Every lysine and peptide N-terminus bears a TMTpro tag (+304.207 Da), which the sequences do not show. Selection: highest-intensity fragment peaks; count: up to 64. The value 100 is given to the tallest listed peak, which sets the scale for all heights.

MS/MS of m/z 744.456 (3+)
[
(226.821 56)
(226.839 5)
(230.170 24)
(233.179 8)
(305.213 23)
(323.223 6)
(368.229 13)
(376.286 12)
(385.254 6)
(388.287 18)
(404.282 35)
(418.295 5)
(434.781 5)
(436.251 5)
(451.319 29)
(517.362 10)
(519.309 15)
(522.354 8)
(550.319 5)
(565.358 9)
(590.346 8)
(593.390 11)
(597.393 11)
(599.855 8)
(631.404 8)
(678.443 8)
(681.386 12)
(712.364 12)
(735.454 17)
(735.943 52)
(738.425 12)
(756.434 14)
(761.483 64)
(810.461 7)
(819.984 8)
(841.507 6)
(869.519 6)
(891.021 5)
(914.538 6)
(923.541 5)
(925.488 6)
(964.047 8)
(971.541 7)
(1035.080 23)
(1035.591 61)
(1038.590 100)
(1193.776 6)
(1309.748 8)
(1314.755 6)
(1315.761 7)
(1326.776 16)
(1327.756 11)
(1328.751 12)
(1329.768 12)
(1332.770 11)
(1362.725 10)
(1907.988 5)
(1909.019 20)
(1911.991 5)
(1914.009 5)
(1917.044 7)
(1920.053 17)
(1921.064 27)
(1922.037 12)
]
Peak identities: 305.213 (tag ion) | 376.286 (a1) | 404.282 (b1) | 451.319 (y1) | 519.309 (b2) | 522.354 (y2) | 590.346 (b3) | 593.390 (y3) | 597.393 (y6^2) | 735.943 (b8^2) | 761.483 (y5) | 819.984 (b10^2) | 891.021 (b12^2) | 914.538 (y12^2) | 925.488 (b6) | 1038.590 (b7) | 1193.776 (y6)
Candidate peptides:
1. VDAFTSIKPAAAK 0.99
Mods: only the fixed ones
Formula: C84[13C]21H174N18[15N]6O27
Share of listed intensity explained: 41%
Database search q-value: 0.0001
Species: Bdellovibrio bacteriovorus
Observed mass: 2230.346 Da

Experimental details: The sample was prepared from Bdellovibrio bacteriovorus HD100. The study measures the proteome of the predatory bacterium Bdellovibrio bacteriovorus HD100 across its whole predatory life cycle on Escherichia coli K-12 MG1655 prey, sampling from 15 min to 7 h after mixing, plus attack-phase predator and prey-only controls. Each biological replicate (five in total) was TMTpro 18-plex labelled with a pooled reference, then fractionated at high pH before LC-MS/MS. Sample details: strain: HD100 and K-12 MG1655; material: cell pellet; genotype: wild type; medium: Ca/HEPES buffer. The protease here was trypsin. Spectra from Orbitrap Fusion Lumos.